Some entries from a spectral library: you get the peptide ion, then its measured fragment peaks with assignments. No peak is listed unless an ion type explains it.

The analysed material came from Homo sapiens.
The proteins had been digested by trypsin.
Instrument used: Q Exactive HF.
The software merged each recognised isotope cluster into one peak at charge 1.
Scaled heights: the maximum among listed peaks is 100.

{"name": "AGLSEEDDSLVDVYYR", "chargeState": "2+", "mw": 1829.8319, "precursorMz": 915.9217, "x": [600.314, 175.119, 1014.520, 1373.596, 501.248, 1129.535, 715.344, 1244.579, 1589.672, 242.150, 484.218, 814.394], "abundance": [100, 96, 79, 76, 75, 66, 62, 57, 51, 47, 41, 39], "ion": ["y4+", "y1+", "y8+", "y11+", "y3+", "y9+", "y5+", "y10+", "y13+", "b3+", "y3-NH3+", "y6+"]}
Reliability: 99%

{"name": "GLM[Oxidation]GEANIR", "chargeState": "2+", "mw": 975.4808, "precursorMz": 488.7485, "x": [742.383, 659.347, 175.119, 473.283, 171.113, 602.324, 806.383, 158.092, 288.203, 402.245, 395.181], "abundance": [100, 79, 63, 45, 22, 17, 17, 12, 10, 10, 9], "ion": ["y7-CH4SO+", "y6+", "y1+", "y4+", "b2+", "y5+", "y7+", "y1-NH3+", "y2+", "y3+", "y7-NH3++"]}
Reliability: 99%